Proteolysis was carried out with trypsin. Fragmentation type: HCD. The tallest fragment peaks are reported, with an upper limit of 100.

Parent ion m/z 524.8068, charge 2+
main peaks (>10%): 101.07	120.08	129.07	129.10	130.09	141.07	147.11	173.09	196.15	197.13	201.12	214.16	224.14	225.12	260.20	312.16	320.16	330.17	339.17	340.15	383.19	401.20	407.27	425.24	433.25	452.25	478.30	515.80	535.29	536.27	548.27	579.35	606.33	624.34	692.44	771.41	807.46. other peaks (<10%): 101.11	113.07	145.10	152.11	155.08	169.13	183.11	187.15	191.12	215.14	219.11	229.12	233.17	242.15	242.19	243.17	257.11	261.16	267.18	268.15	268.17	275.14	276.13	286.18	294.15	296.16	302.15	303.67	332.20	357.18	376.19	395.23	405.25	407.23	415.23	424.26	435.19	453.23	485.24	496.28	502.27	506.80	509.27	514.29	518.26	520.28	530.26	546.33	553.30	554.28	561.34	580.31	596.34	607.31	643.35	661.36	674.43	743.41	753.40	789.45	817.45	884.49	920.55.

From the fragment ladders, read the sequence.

For precursor m/z 524.8068 and charge 2+: neutral mass 1047.599 Da.

y series read C-terminus first; origin at water plus a proton (19.018):
y1 147.11: +128.09 = K
y2 260.20: +113.09 = L/I
y3 407.27: +147.07 = F
y4 478.30: +71.03 = A
y5 579.35: +101.05 = T
y6 692.44: +113.09 = L/I
y7 807.46: +115.02 = D
y8 920.55: +113.09 = L/I
Interval from the last y ion to the full peptide (MH+): 128.06 = Q

b series, N-terminal end first, starting from the mass of a proton (1.007):
b2 242.15: +241.14 = a gap that could be L/I + Q
b3 357.18: +115.03 = D

So the match is QLDITAFLK, and its mass works out to 1047.596 Da. Note that the steps do not separate L from I.

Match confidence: 99%
Explained peaks:
147.11	y1 +K
260.20	y2 +L
407.27	y3 +F
478.30	y4 +A
579.35	y5 +T
692.44	y6 +I
807.46	y7 +D
920.55	y8 +L
242.15	b2 +QL
357.18	b3 +D
129.10	y1-H2O
130.09	y1-NH3
242.19	y2-H2O
243.17	y2-NH3
561.34	y5-H2O
674.43	y6-H2O
789.45	y7-H2O
395.23	y7-H2O++
224.14	b2-H2O
225.12	b2-NH3
339.17	b3-H2O
340.15	b3-NH3
452.25	b4-H2O
453.23	b4-NH3
553.30	b5-H2O
554.28	b5-NH3
624.34	b6-H2O
771.41	b7-H2O
884.49	b8-H2O
101.07	a1
214.16	a2
515.80	prec-H2O++
145.10	int. TA-CO
155.08	int. TA-H2O
173.09	int. TA
187.15	int. IT-CO
191.12	int. AF-CO
197.13	int. IT-H2O
201.12	int. LD-CO
215.14	int. IT
219.11	int. AF
229.12	int. LD
233.17	int. FL-CO
261.16	int. FL
268.17	int. ITA-H2O
286.18	int. ITA
302.15	int. TAF-H2O
312.16	int. DIT-H2O
320.16	int. TAF
330.17	int. DIT
332.20	int. AFL
401.20	int. DITA
433.25	int. ITAF
101.11	Imm-K
120.08	Imm-F